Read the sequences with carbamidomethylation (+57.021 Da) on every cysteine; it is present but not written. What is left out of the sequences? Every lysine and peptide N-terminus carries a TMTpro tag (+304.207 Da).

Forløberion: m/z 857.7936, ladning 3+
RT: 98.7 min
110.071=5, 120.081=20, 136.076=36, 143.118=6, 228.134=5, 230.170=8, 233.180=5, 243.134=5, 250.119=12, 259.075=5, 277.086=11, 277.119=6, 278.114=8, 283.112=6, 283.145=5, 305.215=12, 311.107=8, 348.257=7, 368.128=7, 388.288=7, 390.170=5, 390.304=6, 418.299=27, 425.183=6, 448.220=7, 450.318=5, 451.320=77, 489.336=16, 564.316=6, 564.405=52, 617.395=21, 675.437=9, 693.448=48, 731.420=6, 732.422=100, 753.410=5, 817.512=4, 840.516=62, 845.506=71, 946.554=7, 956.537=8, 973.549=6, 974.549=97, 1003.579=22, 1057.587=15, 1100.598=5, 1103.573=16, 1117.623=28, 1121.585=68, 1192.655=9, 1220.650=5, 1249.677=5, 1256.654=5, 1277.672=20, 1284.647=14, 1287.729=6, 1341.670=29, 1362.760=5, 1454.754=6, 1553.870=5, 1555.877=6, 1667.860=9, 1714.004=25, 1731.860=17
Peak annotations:
m/z 451.320: y(1) +K
m/z 564.405: y(2) +I
m/z 693.448: y(3) +E
m/z 840.516: y(4) +F
m/z 1003.579: y(5) +Y
m/z 1117.623: y(6) +N
m/z 1287.729: y(8) +GI
m/z 418.299: b(1) +I
m/z 489.336: b(2) +A
m/z 617.395: b(3) +Q
m/z 732.422: b(4) +D
m/z 845.506: b(5) +L
m/z 974.549: b(6) +E
m/z 1121.585: b(7) +M[Oxidation]
m/z 1284.647: b(8) +Y
m/z 1341.670: b(9) +G
m/z 1454.754: b(10) +I
m/z 1731.860: b(12) +NY
m/z 675.437: y(3)-H2O
m/z 1100.598: y(6)-NH3
m/z 956.537: b(6)-H2O
m/z 1057.587: b(7)-CH4SO
m/z 1103.573: b(7)-H2O
m/z 1220.650: b(8)-CH4SO
m/z 1277.672: b(9)-CH4SO
m/z 1667.860: b(12)-CH4SO
m/z 390.304: a(1)
m/z 817.512: a(5)
m/z 946.554: a(6)
m/z 1256.654: a(8)
m/z 228.134: int(IN)
m/z 243.134: int(LE)
m/z 250.119: int(NY-CO)
m/z 259.075: int(EM[Oxidation]-H2O)
m/z 277.086: int(EM[Oxidation])
m/z 277.119: int(FE)
m/z 278.114: int(NY)
m/z 283.112: int(M[Oxidation]Y-CO)
m/z 311.107: int(M[Oxidation]Y)
m/z 368.128: int(M[Oxidation]YG)
m/z 390.170: int(LEM[Oxidation])
m/z 425.183: int(NYF)
m/z 448.220: int(YGIN)
m/z 120.081: imm F
m/z 136.076: imm Y
m/z 305.215: intact tag
Best match: IAQDLEM[Oxidation]YGINYFEIK
Confidence: almost certain
PTMs: oxidation on M7
Calculated mass: 2570.3588 Da
Error: +0.1 ppm
Share of listed intensity explained: 89%
Measured neutral mass: 2570.359 Da
Order not shown by the fragments: none

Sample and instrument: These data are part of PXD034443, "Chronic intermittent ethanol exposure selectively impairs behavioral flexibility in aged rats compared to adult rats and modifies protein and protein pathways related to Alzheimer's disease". The sample comes from Rattus norvegicus. Sample details: material: hippocampus; time: aged (70 weeks old at start); tmt mix: ethanol gavage and water gavage rats; fraction: 6. The digesting enzyme was trypsin. Data acquired on Q Exactive HF.